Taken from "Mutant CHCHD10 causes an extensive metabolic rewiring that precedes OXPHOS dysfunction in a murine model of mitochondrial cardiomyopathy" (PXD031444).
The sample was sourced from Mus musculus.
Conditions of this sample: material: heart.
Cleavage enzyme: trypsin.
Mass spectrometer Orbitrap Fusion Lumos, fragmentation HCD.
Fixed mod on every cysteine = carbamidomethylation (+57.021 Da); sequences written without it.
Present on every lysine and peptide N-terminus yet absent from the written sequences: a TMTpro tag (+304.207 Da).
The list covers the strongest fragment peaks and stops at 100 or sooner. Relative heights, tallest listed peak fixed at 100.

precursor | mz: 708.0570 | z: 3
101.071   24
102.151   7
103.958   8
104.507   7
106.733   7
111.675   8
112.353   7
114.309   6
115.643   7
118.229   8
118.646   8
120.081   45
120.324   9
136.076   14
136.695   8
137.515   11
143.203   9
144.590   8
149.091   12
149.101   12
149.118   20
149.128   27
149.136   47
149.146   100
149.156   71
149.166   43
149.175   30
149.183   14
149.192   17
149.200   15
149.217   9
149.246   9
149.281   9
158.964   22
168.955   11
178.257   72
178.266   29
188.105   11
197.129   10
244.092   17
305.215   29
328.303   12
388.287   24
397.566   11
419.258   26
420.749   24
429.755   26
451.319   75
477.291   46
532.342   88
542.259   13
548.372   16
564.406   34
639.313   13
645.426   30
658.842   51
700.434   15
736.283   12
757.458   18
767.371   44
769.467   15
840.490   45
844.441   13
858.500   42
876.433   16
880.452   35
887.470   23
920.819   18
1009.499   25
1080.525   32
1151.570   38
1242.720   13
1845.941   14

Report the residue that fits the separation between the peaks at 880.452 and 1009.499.
The gap equals 129.047 and corresponds to glutamate (E), which has a residue mass of 129.043.

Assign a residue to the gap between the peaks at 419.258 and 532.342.
Taking the difference yields 113.084, in agreement with leucine or isoleucine (L/I), residue mass 113.084.

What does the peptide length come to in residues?
Residues: 17.

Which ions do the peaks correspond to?
y5	639.313
y6	767.371
y7	880.452
y8	1009.499
y9	1080.525
y10	1151.570
b1	419.258
b2	532.342
b4	700.434
b5	757.458
b6	858.500
b10	1242.720
b6-H2O	840.490
immonium Q	101.071
immonium F	120.081
tag ion	305.215

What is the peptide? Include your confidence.
1. NLPAGTLAAEIQETFSR, probability 0.99

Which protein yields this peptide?
Probable RNA-binding protein 19 (Rbm19, Q8R3C6), residues 590 to 606.

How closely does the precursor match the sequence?
From the calculated m/z, 708.0536, an error of +4.8 ppm follows.